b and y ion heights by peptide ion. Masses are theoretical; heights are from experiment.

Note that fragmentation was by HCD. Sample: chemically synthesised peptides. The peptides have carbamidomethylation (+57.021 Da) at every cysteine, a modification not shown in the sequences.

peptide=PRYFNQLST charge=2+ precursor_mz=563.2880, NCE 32
120.066 17 y(1)
207.098 23 y(2)
254.161 8 b(2)
339.672 20 b(5)(2+)
403.701 43 b(6)(2+)
417.224 3 b(3)
460.243 4 b(7)(2+)
503.759 5 b(8)(2+)
564.293 11 b(4)
678.336 42 b(5)
709.352 1 y(6)
806.394 100 b(6)
919.478 28 b(7)
1006.510 5 b(8)

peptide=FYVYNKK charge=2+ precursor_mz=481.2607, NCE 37
147.113 74 y(1)
275.208 65 y(2)
311.139 65 b(2)
389.251 58 y(3)
552.314 90 y(4)
651.382 100 y(5)
814.446 52 y(6)

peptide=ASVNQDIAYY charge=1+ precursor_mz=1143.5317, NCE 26
345.145 7 y(2)
372.188 21 b(4)
500.246 35 b(5)
615.273 100 b(6)
728.357 62 b(7)
772.351 9 y(6)
799.394 82 b(8)
962.458 64 b(9)